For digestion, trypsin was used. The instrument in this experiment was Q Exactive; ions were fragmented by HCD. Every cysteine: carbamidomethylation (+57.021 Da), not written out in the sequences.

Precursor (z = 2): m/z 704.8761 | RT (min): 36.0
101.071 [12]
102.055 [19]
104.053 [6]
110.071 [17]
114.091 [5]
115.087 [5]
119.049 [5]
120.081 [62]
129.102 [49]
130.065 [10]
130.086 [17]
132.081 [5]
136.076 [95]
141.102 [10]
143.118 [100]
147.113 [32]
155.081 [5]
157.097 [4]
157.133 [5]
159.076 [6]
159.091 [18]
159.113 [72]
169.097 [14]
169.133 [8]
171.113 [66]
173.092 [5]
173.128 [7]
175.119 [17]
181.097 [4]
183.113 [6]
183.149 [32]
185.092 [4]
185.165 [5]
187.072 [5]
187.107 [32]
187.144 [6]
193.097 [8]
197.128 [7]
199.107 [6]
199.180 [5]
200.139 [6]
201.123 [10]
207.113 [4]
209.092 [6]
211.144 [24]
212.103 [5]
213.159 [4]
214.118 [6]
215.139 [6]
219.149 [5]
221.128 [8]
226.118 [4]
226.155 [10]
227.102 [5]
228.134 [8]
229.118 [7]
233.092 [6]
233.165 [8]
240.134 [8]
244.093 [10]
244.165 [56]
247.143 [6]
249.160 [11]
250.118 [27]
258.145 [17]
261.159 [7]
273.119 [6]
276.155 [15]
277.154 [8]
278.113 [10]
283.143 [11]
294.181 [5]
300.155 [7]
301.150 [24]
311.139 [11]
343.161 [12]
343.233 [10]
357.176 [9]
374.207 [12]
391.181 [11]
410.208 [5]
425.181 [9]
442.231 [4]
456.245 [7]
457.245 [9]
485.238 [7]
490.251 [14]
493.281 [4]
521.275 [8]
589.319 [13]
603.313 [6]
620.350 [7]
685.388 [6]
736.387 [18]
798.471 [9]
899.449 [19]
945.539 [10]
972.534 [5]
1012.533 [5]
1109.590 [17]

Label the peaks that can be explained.
143.118 = a2, 136.076 = immonium Y, 171.113 = b2, 120.081 = immonium F, 129.102 = y1-H2O, 147.113 = y1, 899.449 = y7, 102.055 = immonium E, 736.387 = y6, 130.086 = y1-NH3, 258.145 = y2-H2O, 1109.590 = y9, 276.155 = y2, 490.251 = y4, 589.319 = y5, 374.207 = int(PLY), 391.181 = y3, 521.275 = int(PLYF), 300.155 = b3, 1012.533 = y8, 410.208 = int(YFV)

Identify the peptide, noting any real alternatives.
AVEPLYFVVDEK (prob. 0.99)